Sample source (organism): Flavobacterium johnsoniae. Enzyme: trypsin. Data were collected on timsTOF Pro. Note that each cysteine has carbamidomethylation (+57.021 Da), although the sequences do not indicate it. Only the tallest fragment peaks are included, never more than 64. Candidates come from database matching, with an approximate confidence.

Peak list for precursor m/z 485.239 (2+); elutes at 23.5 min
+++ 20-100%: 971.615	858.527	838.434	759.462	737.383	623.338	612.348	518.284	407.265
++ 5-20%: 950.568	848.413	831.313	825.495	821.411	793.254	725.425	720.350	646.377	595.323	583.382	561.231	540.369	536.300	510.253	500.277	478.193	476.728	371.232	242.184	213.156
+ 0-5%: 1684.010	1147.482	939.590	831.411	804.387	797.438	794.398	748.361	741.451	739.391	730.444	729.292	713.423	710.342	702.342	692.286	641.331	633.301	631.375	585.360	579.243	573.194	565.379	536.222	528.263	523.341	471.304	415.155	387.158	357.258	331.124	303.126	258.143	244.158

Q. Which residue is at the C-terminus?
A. Residue: lysine (K).

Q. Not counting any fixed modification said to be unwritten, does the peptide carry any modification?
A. No modification to report.

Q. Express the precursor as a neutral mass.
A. 968.463 Da, from (m/z − 1.00728) × 2.

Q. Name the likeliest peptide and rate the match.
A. MTNSEFLK, probability 99%

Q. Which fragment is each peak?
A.
- 242.184: y2-H2O
- 331.124: int. NSE
- 407.265: y3
- 476.728: p-NH3²⁺
- 478.193: int. NSEF
- 536.300: y4
- 623.338: y5
- 720.350: y6-NH3
- 737.383: y6
- 821.411: y7-NH3
- 838.434: y7

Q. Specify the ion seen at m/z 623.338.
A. The peak at m/z 623.338 is the ion y5, which here means the last 5 residues (SEFLK), charge 1+.

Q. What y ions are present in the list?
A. y3, y4, y5, y6 and y7.

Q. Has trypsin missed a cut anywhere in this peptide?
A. No.